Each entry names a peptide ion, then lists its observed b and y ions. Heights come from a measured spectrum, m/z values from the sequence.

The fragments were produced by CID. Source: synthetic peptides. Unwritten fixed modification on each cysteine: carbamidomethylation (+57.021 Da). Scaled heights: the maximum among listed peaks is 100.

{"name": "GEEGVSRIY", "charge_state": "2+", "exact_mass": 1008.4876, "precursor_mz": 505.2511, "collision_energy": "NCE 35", "ms2": [[182.081, 48, "y1"], [187.071, 18, "b2"], [295.165, 25, "y2"], [316.114, 11, "b3"], [358.172, 8, "b7++"], [373.135, 4, "b4"], [412.219, 24, "y7++"], [414.714, 37, "b8++"], [451.266, 16, "y3"], [472.204, 37, "b5"], [476.740, 2, "y8++"], [538.298, 86, "y4"], [559.236, 8, "b6"], [637.367, 11, "y5"], [694.388, 34, "y6"], [715.337, 37, "b7"], [823.431, 17, "y7"], [828.421, 100, "b8"]]}

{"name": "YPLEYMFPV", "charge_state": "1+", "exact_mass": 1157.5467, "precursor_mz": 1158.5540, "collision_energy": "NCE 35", "ms2": [[503.250, 11, "b4"], [666.313, 7, "b5"], [797.354, 23, "b6"], [898.438, 2, "y7"], [944.422, 100, "b7"], [1041.475, 4, "b8"]]}

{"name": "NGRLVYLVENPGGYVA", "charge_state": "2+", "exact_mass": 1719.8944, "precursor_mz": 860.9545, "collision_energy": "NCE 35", "ms2": [[328.173, 4, "b3"], [441.257, 2, "b4"], [540.325, 17, "b5"], [563.282, 32, "y6"], [579.817, 2, "b10++"], [628.343, 1, "b11++"], [656.854, 2, "b12++"], [677.325, 14, "y7"], [685.365, 7, "b13++"], [703.389, 14, "b6"], [766.896, 38, "b14++"], [775.422, 1, "y14++"], [803.933, 4, "y15++"], [806.368, 18, "y8"], [816.473, 100, "b7"], [905.436, 24, "y9"], [915.541, 33, "b8"], [1018.520, 10, "y10"], [1044.584, 23, "b9"], [1158.627, 40, "b10"], [1181.584, 14, "y11"], [1280.652, 1, "y12"], [1312.701, 2, "b12"], [1369.722, 3, "b13"], [1532.786, 1, "b14"]]}

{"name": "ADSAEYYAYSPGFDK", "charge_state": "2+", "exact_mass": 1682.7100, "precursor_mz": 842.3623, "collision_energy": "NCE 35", "ms2": [[262.140, 2, "y2"], [409.208, 2, "y3"], [466.230, 3, "y4"], [474.183, 7, "b5"], [563.282, 69, "y5"], [637.246, 16, "b6"], [650.314, 100, "y6"], [749.330, 3, "y13++"], [800.310, 23, "b7"], [813.378, 54, "y7"], [871.347, 25, "b8"], [884.415, 59, "y8"], [1034.410, 56, "b9"], [1047.478, 64, "y9"], [1121.442, 37, "b10"], [1210.542, 37, "y10"], [1275.516, 2, "b12"], [1339.584, 11, "y11"], [1410.621, 2, "y12"], [1422.585, 6, "b13"], [1537.612, 2, "b14"]]}

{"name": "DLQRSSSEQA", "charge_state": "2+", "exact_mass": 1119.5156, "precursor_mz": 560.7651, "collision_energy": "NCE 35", "ms2": [[218.114, 7, "y2"], [229.118, 4, "b2"], [347.156, 3, "y3"], [357.177, 3, "b3"], [434.188, 10, "y4"], [446.710, 7, "y8++"], [452.212, 14, "b8++"], [503.252, 3, "y9++"], [513.278, 11, "b4"], [516.241, 100, "b9++"], [521.220, 3, "y5"], [600.310, 6, "b5"], [608.252, 7, "y6"], [687.342, 19, "b6"], [764.353, 7, "y7"], [774.374, 14, "b7"], [892.412, 5, "y8"], [903.417, 30, "b8"]]}

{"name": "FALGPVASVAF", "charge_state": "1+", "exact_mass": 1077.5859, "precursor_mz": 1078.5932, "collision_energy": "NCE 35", "ms2": [[494.261, 3, "y5"], [585.340, 15, "b6"], [656.377, 24, "b7"], [690.382, 18, "y7"], [743.409, 9, "b8"], [747.404, 20, "y8"], [842.477, 100, "b9"], [860.488, 24, "y9"], [913.514, 69, "b10"], [931.525, 11, "y10"]]}

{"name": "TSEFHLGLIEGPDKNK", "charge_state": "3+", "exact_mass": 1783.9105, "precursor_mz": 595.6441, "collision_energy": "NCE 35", "ms2": [[189.087, 4, "b2"], [261.156, 3, "y2"], [301.632, 5, "b5++"], [318.130, 3, "b3"], [329.680, 22, "y6++"], [389.251, 8, "y3"], [394.201, 5, "y7++"], [443.227, 3, "b8++"], [450.743, 4, "y8++"], [465.198, 2, "b4"], [499.769, 4, "b9++"], [504.278, 4, "y4"], [507.285, 4, "y9++"], [535.796, 14, "y10++"], [564.290, 12, "b10++"], [601.330, 5, "y5"], [602.257, 6, "b5"], [641.327, 3, "b12++"], [658.352, 22, "y6"], [660.867, 34, "y12++"], [698.841, 6, "b13++"], [715.341, 6, "b6"], [734.401, 60, "y13++"], [762.888, 4, "b14++"], [772.362, 8, "b7"], [787.394, 13, "y7"], [798.923, 100, "y14++"], [819.910, 11, "b15++"], [842.439, 18, "y15++"], [885.446, 14, "b8"], [900.479, 3, "y8"], [998.531, 8, "b9"], [1070.584, 2, "y10"], [1127.573, 7, "b10"], [1184.595, 2, "b11"]]}

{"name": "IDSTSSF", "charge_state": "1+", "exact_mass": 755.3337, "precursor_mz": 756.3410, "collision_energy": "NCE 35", "ms2": [[229.118, 5, "b2"], [253.118, 11, "y2"], [316.150, 16, "b3"], [340.150, 14, "y3"], [417.198, 21, "b4"], [441.198, 29, "y4"], [504.230, 52, "b5"], [528.230, 39, "y5"], [591.262, 100, "b6"], [643.257, 89, "y6"]]}

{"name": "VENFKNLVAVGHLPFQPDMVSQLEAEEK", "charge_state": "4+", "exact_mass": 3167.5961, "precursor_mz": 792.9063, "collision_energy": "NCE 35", "ms2": [[276.155, 3, "y2"], [405.198, 3, "y3"], [467.230, 5, "y8++"], [472.764, 1, "b8++"], [476.235, 10, "y4"], [506.952, 2, "b14+++"], [508.282, 3, "b9++"], [516.764, 4, "y9++"], [555.975, 1, "b15+++"], [557.816, 2, "b10++"], [582.284, 1, "y10++"], [598.661, 10, "b16+++"], [605.278, 18, "y5"], [631.012, 2, "b17+++"], [666.659, 2, "y17+++"], [669.355, 20, "b18+++"], [685.667, 2, "y18+++"], [688.324, 38, "y12++"], [711.399, 9, "b13++"], [713.035, 8, "b19+++"], [718.362, 18, "y6"], [732.367, 3, "b6"], [742.368, 2, "y20+++"], [746.058, 42, "b20+++"], [752.353, 2, "y13++"], [775.391, 19, "y21+++"], [817.755, 4, "b22+++"], [825.888, 2, "y14++"], [833.459, 14, "b15++"], [845.452, 4, "b7"], [846.420, 11, "y7"], [851.100, 4, "y23+++"], [855.449, 39, "b23+++"], [893.799, 1, "y24+++"], [897.489, 100, "b16++"], [898.463, 52, "b24+++"], [922.142, 13, "b25+++"], [930.956, 3, "y16++"], [933.452, 50, "y8"], [942.821, 2, "y25+++"], [944.520, 3, "b8"], [946.015, 3, "b17++"], [999.485, 3, "y17++"], [1003.528, 27, "b18++"], [1008.171, 19, "b27+++"], [1015.557, 3, "b9"], [1023.850, 2, "y27+++"], [1027.996, 2, "y18++"], [1032.521, 10, "y9"], [1069.049, 37, "b19++"], [1077.530, 6, "y19++"], [1114.625, 2, "b10"], [1118.583, 18, "b20++"], [1162.099, 2, "b21++"], [1162.583, 3, "y21++"], [1163.561, 4, "y10"], [1226.128, 7, "b22++"], [1282.670, 2, "b23++"], [1340.194, 1, "y24++"], [1375.641, 5, "y12"]]}

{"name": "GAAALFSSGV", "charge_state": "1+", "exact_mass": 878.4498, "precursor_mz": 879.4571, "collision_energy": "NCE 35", "ms2": [[349.172, 2, "y4"], [384.224, 9, "b5"], [496.240, 32, "y5"], [531.293, 74, "b6"], [609.324, 17, "y6"], [618.325, 42, "b7"], [680.361, 11, "y7"], [705.357, 59, "b8"], [751.398, 14, "y8"], [762.378, 100, "b9"], [822.436, 8, "y9"]]}

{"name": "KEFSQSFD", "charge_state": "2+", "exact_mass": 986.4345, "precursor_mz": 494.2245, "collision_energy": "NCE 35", "ms2": [[246.626, 1, "b4++"], [258.145, 7, "b2"], [281.113, 38, "y2"], [354.172, 3, "b6++"], [368.145, 43, "y3"], [405.213, 87, "b3"], [427.706, 42, "b7++"], [583.236, 30, "y5"], [620.304, 72, "b5"], [707.336, 57, "b6"], [730.304, 16, "y6"], [854.404, 100, "b7"], [859.347, 1, "y7"]]}

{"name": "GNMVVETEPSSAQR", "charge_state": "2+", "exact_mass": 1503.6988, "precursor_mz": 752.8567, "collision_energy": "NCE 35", "ms2": [[303.112, 7, "b3"], [374.215, 6, "y3"], [402.181, 9, "b4"], [461.247, 5, "y4"], [501.249, 9, "b5"], [548.279, 3, "y5"], [552.270, 1, "y10++"], [630.292, 11, "b6"], [645.331, 100, "y6"], [667.324, 5, "y12++"], [724.346, 3, "y13++"], [731.339, 10, "b7"], [774.374, 25, "y7"], [860.382, 29, "b8"], [875.422, 27, "y8"], [957.435, 1, "b9"], [1004.464, 38, "y9"], [1044.467, 2, "b10"], [1103.533, 33, "y10"], [1131.499, 3, "b11"], [1202.536, 5, "b12"], [1330.594, 3, "b13"]]}